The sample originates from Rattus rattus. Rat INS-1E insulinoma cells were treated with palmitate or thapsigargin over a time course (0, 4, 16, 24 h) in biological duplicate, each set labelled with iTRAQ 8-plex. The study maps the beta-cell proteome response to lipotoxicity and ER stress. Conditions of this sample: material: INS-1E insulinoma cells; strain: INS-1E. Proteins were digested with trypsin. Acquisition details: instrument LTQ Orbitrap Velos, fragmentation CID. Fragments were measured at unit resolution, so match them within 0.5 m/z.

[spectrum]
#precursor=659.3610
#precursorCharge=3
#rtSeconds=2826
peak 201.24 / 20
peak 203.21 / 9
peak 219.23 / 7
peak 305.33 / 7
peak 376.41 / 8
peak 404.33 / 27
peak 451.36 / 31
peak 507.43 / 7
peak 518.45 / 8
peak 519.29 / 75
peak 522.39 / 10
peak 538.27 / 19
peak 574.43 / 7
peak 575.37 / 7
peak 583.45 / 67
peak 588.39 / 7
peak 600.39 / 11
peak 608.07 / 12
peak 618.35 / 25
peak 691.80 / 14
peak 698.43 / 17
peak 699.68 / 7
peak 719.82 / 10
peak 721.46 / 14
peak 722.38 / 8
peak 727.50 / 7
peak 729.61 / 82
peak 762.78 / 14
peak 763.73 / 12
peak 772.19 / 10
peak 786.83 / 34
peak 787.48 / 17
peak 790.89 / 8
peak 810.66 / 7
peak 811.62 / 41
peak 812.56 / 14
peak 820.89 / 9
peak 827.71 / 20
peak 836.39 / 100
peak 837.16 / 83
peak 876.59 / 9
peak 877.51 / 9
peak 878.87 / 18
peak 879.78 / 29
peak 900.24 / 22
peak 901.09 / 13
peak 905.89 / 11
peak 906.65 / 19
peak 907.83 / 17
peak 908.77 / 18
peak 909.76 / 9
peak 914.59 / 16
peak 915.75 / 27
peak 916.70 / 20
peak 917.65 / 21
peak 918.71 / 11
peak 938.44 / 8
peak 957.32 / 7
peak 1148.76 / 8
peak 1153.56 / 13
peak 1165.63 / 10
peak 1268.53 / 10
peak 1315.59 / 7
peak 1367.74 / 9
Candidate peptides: {"(itraq8)-VDVFREDLC(cam)SK(itraq8)": "99%"}
Calculated monoisotopic mass: 1975.0658 Da; Matched intensity: 39%
What each peak is: 451.36 -> y1 | 538.27 -> y2 | 698.43 -> y3 | 811.62 -> y4 | 729.61 -> y9(2+) | 786.83 -> y10(2+) | 404.33 -> b1 | 519.29 -> b2 | 618.35 -> b3 | 1165.63 -> b7 | 583.45 -> b7(2+) | 719.82 -> b9(2+) | 600.39 -> b3-H2O | 1148.76 -> b7-NH3 | 574.43 -> b7-H2O(2+) | 376.41 -> a1 | 812.56 -> y4+i